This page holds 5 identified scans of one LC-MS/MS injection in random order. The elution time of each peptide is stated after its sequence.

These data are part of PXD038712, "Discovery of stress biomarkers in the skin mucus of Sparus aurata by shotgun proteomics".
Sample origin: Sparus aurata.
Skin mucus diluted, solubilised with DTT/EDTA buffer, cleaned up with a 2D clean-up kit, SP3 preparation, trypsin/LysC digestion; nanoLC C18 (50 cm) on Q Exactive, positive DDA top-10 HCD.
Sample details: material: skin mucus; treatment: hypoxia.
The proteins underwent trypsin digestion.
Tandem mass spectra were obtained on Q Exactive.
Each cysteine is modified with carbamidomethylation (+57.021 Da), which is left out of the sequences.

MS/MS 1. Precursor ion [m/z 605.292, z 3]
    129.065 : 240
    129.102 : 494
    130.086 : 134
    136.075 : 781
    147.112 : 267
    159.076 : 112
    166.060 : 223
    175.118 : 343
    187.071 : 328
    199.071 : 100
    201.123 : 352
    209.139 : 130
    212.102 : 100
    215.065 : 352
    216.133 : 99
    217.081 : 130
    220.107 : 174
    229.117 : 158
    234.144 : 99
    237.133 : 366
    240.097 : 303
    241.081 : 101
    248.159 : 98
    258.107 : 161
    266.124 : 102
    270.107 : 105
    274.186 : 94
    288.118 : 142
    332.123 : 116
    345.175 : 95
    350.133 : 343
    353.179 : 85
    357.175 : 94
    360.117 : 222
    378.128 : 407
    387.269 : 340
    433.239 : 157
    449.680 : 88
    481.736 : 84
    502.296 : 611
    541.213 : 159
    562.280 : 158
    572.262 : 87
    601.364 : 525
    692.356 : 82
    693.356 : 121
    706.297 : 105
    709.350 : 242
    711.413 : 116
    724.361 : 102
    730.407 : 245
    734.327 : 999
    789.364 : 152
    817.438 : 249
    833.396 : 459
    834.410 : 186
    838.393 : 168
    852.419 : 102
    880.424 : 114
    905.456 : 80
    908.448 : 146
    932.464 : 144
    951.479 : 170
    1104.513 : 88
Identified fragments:
- y1 +R, 175.118
- y2 +V, 274.186
- y3 +I, 387.269
- y4 +D, 502.296
- y5 +V, 601.364
- y6 +E, 730.407
- y7 +S, 817.438
- y8 +D, 932.464
- y10 +GD, 1104.513
- y14 2+, 789.364
- y15 3+ +H, 572.262
- b2 +VH, 237.133
- a2, 209.139
- int(SKE), 345.175
Likeliest peptide: VHSKEEGDDSEVDIVR (very high)
Elution time: 28.9 minutes

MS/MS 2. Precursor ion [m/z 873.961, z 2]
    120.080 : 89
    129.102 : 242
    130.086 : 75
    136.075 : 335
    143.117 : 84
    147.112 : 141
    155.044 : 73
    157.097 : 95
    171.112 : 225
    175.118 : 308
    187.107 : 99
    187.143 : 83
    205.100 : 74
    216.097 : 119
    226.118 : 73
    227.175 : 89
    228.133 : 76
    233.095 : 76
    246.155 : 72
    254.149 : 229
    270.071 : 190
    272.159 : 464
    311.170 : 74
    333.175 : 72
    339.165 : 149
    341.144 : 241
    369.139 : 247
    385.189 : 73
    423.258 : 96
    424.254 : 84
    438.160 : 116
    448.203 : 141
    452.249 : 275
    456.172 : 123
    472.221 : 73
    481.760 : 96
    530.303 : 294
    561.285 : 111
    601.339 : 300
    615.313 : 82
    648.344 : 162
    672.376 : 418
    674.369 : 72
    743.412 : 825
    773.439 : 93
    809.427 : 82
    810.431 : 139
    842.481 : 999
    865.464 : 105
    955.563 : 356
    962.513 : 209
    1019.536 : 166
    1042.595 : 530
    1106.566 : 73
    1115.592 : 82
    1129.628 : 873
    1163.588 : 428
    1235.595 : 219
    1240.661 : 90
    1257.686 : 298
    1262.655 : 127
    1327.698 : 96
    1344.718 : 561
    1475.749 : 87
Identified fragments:
- y1 +R, 175.118
- y2 +A, 246.155
- y5 +GNI, 530.303
- y6 +A, 601.339
- y7 +A, 672.376
- y8 +A, 743.412
- y9 +V, 842.481
- y10 +I, 955.563
- y11 +S, 1042.595
- y12 +S, 1129.628
- y13 +Q, 1257.686
- y14 +S, 1344.718
- y15 +M, 1475.749
- b2 +VA, 171.112
- b3 +T, 272.159
- y13-NH3, 1240.661
- y14-NH3, 1327.698
- b3-H2O, 254.149
- b4-H2O, 385.189
- b5-H2O, 472.221
- a2, 143.117
- int(TM-CO), 205.100
- int(SQ), 216.097
- int(NI), 228.133
- int(TM), 233.095
Likeliest peptide: VATMSQSSIVAAAGNIAR (very high)
Elution time: 95.0 minutes

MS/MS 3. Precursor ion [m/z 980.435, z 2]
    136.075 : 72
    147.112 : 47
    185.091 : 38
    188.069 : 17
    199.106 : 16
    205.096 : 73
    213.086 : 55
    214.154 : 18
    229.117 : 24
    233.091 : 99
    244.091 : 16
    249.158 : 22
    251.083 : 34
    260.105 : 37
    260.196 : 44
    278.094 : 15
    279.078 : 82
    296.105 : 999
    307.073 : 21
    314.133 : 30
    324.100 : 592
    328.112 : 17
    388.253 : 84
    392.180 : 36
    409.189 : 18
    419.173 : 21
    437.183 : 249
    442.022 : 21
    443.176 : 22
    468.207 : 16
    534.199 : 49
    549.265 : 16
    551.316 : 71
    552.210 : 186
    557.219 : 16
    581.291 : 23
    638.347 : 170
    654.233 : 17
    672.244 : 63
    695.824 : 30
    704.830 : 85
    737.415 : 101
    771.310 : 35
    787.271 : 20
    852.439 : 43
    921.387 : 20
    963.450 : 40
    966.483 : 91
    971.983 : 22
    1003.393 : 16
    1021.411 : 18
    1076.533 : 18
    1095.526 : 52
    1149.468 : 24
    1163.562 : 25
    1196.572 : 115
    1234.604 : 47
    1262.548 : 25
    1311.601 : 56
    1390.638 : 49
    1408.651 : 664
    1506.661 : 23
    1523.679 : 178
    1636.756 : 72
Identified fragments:
- y1 +K, 147.112
- y2 +L, 260.196
- y4 +GA, 388.253
- y5 +Y, 551.316
- y6 +S, 638.347
- y7 +V, 737.415
- y8 +D, 852.439
- y9 +N, 966.483
- y10 +E, 1095.526
- y11 +T, 1196.572
- y12 +D, 1311.601
- y13 +P, 1408.651
- y13 2+, 704.830
- y14 +D, 1523.679
- y15 +L, 1636.756
- b2 +CY, 324.100
- b3 +L, 437.183
- b4 +D, 552.210
- y13-H2O, 1390.638
- y13-H2O 2+, 695.824
- y14-NH3, 1506.661
- b3-H2O, 419.173
- b4-H2O, 534.199
- a2, 296.105
- a3, 409.189
- int(DP-CO), 185.091
- int(DP), 213.086
- int(LD), 229.117
- int(EN), 244.091
- int(PDT), 314.133
- int(DPD), 328.112
- int(YLD), 392.180
- int(PDTE), 443.176
- int(PDTEN), 557.219
- int(PDTEND), 672.244
- immonium Y, 136.075
Likeliest peptide: CYLDPDTENDVSYGALK (very high)
Elution time: 93.9 minutes

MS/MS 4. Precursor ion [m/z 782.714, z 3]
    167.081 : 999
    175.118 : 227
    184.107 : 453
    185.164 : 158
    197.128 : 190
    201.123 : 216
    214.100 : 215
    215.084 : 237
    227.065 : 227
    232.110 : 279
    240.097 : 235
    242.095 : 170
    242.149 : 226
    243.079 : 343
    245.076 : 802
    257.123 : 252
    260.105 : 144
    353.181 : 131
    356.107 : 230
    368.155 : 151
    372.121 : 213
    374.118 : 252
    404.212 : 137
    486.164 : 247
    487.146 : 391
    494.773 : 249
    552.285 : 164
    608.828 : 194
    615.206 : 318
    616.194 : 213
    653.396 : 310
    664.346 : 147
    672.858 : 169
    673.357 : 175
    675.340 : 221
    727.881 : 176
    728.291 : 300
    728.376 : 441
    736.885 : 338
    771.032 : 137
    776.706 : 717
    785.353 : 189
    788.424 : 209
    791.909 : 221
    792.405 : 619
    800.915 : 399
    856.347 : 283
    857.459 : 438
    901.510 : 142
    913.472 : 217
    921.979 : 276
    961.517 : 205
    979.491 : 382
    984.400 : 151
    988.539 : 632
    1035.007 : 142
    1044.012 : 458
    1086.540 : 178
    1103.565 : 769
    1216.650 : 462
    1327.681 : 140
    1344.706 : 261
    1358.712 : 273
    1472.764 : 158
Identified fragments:
- y3 +QEK, 404.212
- y5 +RD, 675.340
- y6 +L, 788.424
- y7 +L, 901.510
- y8 +S, 988.539
- y8 2+, 494.773
- y9 +D, 1103.565
- y9 2+, 552.285
- y10 +I, 1216.650
- y10 2+, 608.828
- y11 +Q, 1344.706
- y11 2+, 672.858
- y12 +Q, 1472.764
- y12 2+, 736.885
- y13 2+ +Q, 800.915
- y14 2+ +L, 857.459
- y15 2+ +E, 921.979
- y16 2+ +D, 979.491
- y17 2+ +E, 1044.012
- b2 +QM, 260.105
- y9-NH3, 1086.540
- y11-NH3, 1327.681
- y11-NH3 2+, 664.346
- y12-H2O 2+, 727.881
- y12-NH3 2+, 728.376
- y13-H2O 2+, 791.909
- y13-NH3 2+, 792.405
- y15-NH3 2+, 913.472
- y17-H2O 2+, 1035.007
- b2-H2O, 242.095
- b2-NH3, 243.079
- b3-NH3, 372.121
- b4-H2O, 486.164
- b4-NH3, 487.146
- b5-H2O, 615.206
- b5-NH3, 616.194
- b6-H2O, 728.291
- b7-H2O, 856.347
- b8-H2O, 984.400
- a2, 232.110
- parent-H2O 3+, 776.706
- int(SL), 201.123
- int(ED-H2O), 227.065
- int(LQ), 242.149
- int(ED), 245.076
- int(QQ), 257.123
- int(EDE-H2O), 356.107
- int(EDE), 374.118
- y11 2+ iso1, 673.357
Likeliest peptide: QMEDELQQQIDSLLRDQEK (very high)
Elution time: 140.7 minutes

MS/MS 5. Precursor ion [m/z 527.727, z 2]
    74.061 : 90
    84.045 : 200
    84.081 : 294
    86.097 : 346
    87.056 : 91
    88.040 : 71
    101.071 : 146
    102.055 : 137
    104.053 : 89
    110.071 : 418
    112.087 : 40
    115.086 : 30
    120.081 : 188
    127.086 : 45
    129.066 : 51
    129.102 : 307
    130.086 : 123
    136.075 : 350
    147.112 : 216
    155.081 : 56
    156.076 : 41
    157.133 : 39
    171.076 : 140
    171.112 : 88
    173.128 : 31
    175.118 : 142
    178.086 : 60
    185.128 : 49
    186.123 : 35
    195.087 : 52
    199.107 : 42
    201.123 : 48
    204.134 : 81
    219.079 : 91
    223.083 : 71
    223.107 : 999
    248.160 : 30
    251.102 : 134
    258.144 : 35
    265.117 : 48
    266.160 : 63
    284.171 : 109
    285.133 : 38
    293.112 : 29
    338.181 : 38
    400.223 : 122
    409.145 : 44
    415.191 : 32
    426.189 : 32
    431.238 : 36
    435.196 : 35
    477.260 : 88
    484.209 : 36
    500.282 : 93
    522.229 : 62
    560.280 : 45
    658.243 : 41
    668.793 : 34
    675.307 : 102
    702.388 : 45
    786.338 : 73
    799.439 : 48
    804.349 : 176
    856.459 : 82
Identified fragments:
- y1 +K, 147.112
- y2 +H, 284.171
- y3 +F, 431.238
- y4 +E, 560.280
- y5 +D, 675.307
- y6 +E, 804.349
- y7 2+ +Y, 484.209
- b2 +SY, 251.102
- y1-H2O, 129.102
- y1-NH3, 130.086
- y2-H2O, 266.160
- y6-H2O, 786.338
- a2, 223.107
- int(YE-CO), 265.117
- int(FH), 285.133
- int(YE), 293.112
- immonium E-H2O, 84.045
- immonium K-NH3, 84.081
- immonium D, 88.040
- immonium E, 102.055
- immonium H, 110.071
- immonium F, 120.081
- immonium Y, 136.075
Likeliest peptide: SYEDEFHK (very high)
Elution time: 26.5 minutes